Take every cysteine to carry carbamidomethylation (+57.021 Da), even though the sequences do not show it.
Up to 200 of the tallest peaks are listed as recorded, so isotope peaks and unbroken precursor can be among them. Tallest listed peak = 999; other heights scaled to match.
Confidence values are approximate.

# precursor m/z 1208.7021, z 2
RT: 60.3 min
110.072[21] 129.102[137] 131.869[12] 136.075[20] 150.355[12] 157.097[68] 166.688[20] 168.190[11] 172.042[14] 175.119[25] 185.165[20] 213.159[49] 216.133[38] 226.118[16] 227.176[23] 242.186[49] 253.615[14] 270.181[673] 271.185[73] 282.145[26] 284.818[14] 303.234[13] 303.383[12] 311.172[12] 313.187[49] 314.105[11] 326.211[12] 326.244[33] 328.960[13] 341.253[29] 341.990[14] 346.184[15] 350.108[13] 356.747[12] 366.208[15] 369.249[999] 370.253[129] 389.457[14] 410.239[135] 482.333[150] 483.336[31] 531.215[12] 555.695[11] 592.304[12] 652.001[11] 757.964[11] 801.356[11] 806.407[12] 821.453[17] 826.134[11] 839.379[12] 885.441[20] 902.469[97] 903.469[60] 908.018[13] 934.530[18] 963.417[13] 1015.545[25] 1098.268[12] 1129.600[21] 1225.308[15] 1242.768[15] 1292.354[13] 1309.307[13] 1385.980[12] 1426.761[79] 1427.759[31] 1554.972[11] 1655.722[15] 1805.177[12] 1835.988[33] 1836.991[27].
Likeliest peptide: (+43.01)-LIVLVPPSKPTVNIPSSATIGNR
How sure: near certain
Mods: carbamylation on the N-terminus; Error: +1.9 ppm; Matched intensity: 85%; Cleavages seen: 12 of 22; Residues whose order the peaks leave open: S8-K9, P10-V12, P15-I20, G21-N22
Explained peaks: 175.119 is y1 +R; 346.184 is y3 +GN; 902.469 is y9; 1015.545 is y10 +I; 1129.600 is y11 +N; 1426.761 is y14 +PTV; 821.453 is y16^2 +SK; 1835.988 is y18 +PP; 157.097 is b1 +(+43.01)-L; 270.181 is b2 +I; 369.249 is b3 +V; 482.333 is b4 +L; 757.964 is b14^2; 885.441 is y9-NH3; 129.102 is a1; 242.186 is a2; 341.253 is a3; 185.165 is int. IV-CO; 213.159 is int. IV; 216.133 is int. SK; 282.145 is int. PPS; 313.187 is int. PSK; 326.244 is int. IVL; 410.239 is int. PPSK; 271.185 is b2 13C; 370.253 is b3 13C; 483.336 is b4 13C; 903.469 is y9 13C; 1427.759 is y14 13C; 1836.991 is y18 13C

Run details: This one is from Homo sapiens. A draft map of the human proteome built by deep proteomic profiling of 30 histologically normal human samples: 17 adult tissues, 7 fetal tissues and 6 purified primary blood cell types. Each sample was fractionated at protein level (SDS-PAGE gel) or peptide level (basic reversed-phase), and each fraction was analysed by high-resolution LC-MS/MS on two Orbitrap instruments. Experimental condition: clinical group: histologically normal; time: adult; material: platelets; extract: basic reversed-phase peptide fractionation; method: basic reversed-phase fractionation, LTQ Orbitrap Velos; fraction: 03. Peptides were generated by digestion with trypsin. How were the ions fragmented? By HCD.